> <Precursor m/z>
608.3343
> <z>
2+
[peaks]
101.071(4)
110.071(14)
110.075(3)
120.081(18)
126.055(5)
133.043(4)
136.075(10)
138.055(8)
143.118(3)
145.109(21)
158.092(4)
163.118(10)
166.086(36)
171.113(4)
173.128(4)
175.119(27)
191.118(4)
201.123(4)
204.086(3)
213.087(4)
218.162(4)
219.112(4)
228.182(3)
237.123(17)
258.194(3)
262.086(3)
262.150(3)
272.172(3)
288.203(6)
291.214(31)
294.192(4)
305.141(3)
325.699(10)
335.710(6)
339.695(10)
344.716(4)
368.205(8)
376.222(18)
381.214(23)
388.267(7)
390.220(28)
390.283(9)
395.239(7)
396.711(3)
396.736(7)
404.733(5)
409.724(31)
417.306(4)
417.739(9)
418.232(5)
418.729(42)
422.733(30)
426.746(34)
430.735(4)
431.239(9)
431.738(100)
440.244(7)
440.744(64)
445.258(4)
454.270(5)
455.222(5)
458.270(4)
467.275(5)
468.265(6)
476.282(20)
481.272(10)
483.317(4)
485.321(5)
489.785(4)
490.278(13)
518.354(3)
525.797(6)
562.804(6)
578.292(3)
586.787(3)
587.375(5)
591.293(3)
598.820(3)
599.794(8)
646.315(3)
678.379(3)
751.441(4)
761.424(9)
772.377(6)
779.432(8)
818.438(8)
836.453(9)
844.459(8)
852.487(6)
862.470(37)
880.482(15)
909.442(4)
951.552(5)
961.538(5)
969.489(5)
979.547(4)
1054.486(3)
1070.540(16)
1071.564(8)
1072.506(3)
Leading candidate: [+144.1021]-K[+144.1021]TC[+57.0215]TTVAF
Conf.: confident, 99%
Could also be: none found
Chemical formula: C48[13C]6H90N12[15N]2O15S; Calculated monoisotopic mass: 1214.6573 Da; Share of listed intensity explained: 42%; Backbone bonds with an ion: 7 of 7; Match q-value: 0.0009; Species: Mus musculus; Observed mass: 1214.654 Da
Labelled peaks: F immonium 120.08, C(cam) immonium 133.04, cleaved tag 145.11, y1 166.09, y2-H2O 219.11, y2 237.12, b4-H2O++ 381.21, b4++ 390.22, b1 417.31, b5-H2O++ 431.74, b5++ 440.74, b6-H2O++ 481.27, b6++ 490.28, b2 518.35, b7++ 525.80, b3 678.38, a4 751.44, b4-H2O 761.42, b4 779.43, a5 852.49, b5-H2O 862.47, b5 880.48, a6 951.55, b6-H2O 961.54, b6 979.55

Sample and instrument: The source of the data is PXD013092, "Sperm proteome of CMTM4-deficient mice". Derived from Mus musculus. Recorded for this sample: material: sperm; itraq mix: Cmtm4 knockout and wild type. Digestion enzyme: trypsin. The data come from Q Exactive.